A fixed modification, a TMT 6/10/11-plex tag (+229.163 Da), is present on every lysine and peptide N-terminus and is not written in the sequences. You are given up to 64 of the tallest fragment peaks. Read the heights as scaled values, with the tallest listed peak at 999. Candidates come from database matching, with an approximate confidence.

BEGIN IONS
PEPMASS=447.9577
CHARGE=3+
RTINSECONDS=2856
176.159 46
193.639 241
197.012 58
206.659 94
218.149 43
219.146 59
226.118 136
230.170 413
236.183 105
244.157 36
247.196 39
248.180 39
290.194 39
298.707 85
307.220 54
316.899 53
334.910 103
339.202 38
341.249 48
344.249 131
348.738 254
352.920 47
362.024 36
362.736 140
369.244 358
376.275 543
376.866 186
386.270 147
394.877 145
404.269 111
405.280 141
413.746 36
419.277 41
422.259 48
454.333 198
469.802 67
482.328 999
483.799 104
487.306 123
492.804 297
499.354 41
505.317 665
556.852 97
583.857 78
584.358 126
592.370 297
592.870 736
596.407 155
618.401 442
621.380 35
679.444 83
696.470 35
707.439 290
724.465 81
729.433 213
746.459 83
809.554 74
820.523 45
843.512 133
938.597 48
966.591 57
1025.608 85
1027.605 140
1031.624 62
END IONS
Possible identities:
- RLPQLEK (firm, 99%)
Modifications: only the fixed ones
Calculated monoisotopic mass: 1340.8546 Da
Share of listed intensity explained: 55%
Backbone bonds with an ion: 6 of 6
Source protein: Uncharacterized protein (Dmel\CG32228, Q9VWA5)
Position in protein: 142-148
Stretches of unproven order: none
Fragment assignments: 193.639: b1++; 226.118: int PQ; 230.170: whole tag; 244.157: y2-H2O++; 290.194: b3-NH3++; 298.707: b3++; 339.202: int LPQ; 362.736: b4++; 376.275: y1; 386.270: b1; 413.746: y5-NH3++; 419.277: b5++; 422.259: y5++; 482.328: b2-NH3; 483.799: b6++; 487.306: y2-H2O; 499.354: b2; 505.317: y2; 596.407: b3; 618.401: y3; 696.470: a4; 707.439: b4-NH3; 724.465: b4; 729.433: y4-NH3; 746.459: y4; 820.523: b5-NH3; 843.512: y5; 938.597: a6; 966.591: b6

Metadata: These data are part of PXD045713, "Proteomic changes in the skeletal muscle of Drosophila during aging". The sample was taken from Drosophila melanogaster. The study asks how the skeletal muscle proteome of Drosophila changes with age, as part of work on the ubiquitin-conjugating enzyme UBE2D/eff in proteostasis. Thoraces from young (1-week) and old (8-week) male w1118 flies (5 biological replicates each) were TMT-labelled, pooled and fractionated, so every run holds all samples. Sample conditions: run type: fraction series; strain: w1118; material: thorax (skeletal muscle), male; mixed conditions: age 1 week and 8 weeks; fraction: 3. Digestion enzyme: trypsin. The peptide ions were fragmented by HCD; the mass spectrometer was Orbitrap Fusion.